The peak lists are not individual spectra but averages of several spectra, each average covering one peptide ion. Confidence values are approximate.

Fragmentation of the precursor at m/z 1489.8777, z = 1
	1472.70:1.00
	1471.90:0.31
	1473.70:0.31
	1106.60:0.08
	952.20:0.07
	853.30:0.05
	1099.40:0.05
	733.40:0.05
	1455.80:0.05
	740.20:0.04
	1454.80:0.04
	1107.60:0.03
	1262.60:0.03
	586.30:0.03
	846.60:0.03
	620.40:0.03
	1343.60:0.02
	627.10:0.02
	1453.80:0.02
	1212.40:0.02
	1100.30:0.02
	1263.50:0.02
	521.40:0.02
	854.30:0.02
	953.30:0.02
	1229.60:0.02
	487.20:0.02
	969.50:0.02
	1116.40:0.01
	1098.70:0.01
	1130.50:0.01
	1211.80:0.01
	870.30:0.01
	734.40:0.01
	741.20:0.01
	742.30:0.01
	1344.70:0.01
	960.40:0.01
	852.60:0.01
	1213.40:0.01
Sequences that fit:
1) QVGVPYIIVFLNK (prob. 99%)
Chemical formula: C73H116N16O17
Calculated monoisotopic mass: 1488.8704 Da
Explained intensity: 60%
Bonds covered: 3 of 12
Stretches of unproven order: Q1-V2, G3-V4, P5-I7, I8-K13
Fragment annotation: 733.40 is y6, 1106.60 is y9, 1262.60 is y11, 1471.90 is prec-H2O, 1472.70 is prec-NH3, 734.40 is y6 13C, 1107.60 is y9 13C, 1263.50 is y11 13C

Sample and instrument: Sample organism: Escherichia coli. The experiment used CID for fragmentation. Fragment tolerance: 0.5 m/z.